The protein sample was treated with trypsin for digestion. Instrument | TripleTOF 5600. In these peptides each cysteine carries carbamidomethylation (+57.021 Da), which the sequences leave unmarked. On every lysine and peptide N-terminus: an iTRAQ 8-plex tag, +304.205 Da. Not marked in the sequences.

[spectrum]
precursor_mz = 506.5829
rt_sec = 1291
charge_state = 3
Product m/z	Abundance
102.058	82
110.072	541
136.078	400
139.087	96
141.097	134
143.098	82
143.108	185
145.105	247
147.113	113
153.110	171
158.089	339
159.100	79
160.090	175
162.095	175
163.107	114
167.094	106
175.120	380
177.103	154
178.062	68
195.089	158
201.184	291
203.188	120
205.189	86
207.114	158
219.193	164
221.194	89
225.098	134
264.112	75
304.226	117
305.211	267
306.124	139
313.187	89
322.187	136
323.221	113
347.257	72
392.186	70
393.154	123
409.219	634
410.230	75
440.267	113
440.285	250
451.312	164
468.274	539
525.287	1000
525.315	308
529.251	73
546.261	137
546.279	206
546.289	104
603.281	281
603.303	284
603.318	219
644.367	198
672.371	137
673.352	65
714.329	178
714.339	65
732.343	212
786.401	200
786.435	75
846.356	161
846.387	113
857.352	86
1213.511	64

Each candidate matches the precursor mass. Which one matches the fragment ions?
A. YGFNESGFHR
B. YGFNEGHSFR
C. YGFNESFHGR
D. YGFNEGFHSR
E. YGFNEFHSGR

B; YGFNEGHSFR.

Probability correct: 0.99
Matched peaks:
| m/z | ion |
|---|---|
| 110.072 | Imm-H |
| 136.078 | Imm-Y |
| 175.120 | y1 |
| 305.211 | cleaved tag |
| 322.187 | y2 |
| 392.186 | y3-NH3 |
| 409.219 | y3 |
| 440.285 | a1 |
| 468.274 | b1 |
| 529.251 | y4-NH3 |
| 546.261 | b7-H2O^2 |
| 546.279 | y4 |
| 603.303 | y5 |
| 644.367 | a3 |
| 672.371 | b3 |
| 714.329 | y6-H2O |
| 732.343 | y6 |
| 786.401 | b4 |
| 846.387 | y7 |